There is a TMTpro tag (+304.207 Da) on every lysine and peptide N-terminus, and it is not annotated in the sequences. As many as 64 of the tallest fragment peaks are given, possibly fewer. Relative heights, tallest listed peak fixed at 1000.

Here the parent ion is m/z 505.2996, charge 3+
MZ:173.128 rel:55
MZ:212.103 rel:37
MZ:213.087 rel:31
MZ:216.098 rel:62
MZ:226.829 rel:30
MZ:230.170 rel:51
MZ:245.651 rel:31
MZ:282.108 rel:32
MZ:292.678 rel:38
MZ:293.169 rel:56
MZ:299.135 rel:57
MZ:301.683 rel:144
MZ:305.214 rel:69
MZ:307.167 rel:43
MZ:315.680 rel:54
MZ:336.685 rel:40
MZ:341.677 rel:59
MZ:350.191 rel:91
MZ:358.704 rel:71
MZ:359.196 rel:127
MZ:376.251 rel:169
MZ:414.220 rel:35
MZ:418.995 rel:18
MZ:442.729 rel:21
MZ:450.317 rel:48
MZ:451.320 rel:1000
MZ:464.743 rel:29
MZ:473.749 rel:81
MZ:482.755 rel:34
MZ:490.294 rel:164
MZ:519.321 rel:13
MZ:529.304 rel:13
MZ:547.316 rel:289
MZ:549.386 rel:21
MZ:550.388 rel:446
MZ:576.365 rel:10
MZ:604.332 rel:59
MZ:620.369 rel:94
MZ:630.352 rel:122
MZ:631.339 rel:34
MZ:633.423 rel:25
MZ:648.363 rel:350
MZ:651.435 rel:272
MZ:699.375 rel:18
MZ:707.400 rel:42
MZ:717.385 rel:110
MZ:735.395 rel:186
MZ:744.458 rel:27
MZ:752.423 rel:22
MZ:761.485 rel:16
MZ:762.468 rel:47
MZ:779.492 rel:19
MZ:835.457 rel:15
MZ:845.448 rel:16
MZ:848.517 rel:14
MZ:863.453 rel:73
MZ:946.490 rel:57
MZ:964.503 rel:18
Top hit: ANGTSQTVK [confident, 99%]
Chemical formula: C52[13C]14H114N14[15N]4O21
Monoisotopic mass: 1512.8757 Da
Matched intensity: 72%
Backbone bonds with an ion: 8 of 8
Precursor neutral mass: 1512.877 Da
Residues the ladder does not order: none
Fragment annotation:
451.320  y1+
550.388  y2+
648.363  b4+
547.316  b3+
651.435  y3+
735.395  b5+
376.251  b1+
490.294  b2+
630.352  b4-H2O+
717.385  b5-H2O+
620.369  a4+
863.453  b6+
305.214  tag ion
216.098  internal SQ
946.490  b7-H2O+
762.468  y4-NH3+
707.400  a5+
631.339  b4-NH3+
633.423  y3-H2O+
779.492  y4+
964.503  b7+
761.485  y4-H2O+
845.448  b6-H2O+
835.457  a6+
848.517  y5-H2O+
519.321  a3+
529.304  b3-H2O+

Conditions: The sample was digested using trypsin. Measurements were performed with Orbitrap Fusion Lumos as the instrument.